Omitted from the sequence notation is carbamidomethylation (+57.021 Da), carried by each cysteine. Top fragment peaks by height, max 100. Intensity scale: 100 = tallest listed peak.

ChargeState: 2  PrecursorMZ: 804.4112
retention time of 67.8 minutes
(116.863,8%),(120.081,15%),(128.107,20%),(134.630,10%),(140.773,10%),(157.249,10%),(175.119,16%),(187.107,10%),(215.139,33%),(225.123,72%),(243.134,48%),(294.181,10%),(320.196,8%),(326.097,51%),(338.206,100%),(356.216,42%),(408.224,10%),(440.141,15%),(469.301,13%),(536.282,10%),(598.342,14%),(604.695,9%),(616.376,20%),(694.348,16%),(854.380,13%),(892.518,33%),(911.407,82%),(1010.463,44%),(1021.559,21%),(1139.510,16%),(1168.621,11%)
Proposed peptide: (ac)-LSLLEVGCGTGANFK
Conf.: 90%
Monoisotopic mass: 1606.8025 Da
Matched intensity: 71%
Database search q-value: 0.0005
Protein: Thiol S-methyltransferase TMT1A (TMT1A, Q9H8H3)
Precursor neutral mass: 1606.808 Da
Order not shown by the fragments: L1-S2, G9-T10, G11-A12, F14-K15
Peaks accounted for:
- y(2) +FK, 294.181
- y(3) +N, 408.224
- y(5) +GA, 536.282
- y(7) +GT, 694.348
- y(8) +C, 854.380
- y(9) +G, 911.407
- y(10) +V, 1010.463
- y(11) +E, 1139.510
- b(2) +(ac)-LS, 243.134
- b(3) +L, 356.216
- b(4) +L, 469.301
- b(5) +E, 598.342
- b(2)-H2O, 225.123
- b(3)-H2O, 338.206
- a(1), 128.107
- a(2), 215.139
- imm F, 120.081

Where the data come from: Species of origin: Homo sapiens. Sample conditions: run type: fraction series; material: kidney cortex biopsy, pooled; fraction: gel slice 19. Enzyme: trypsin. Note that the instrument was Q Exactive HF.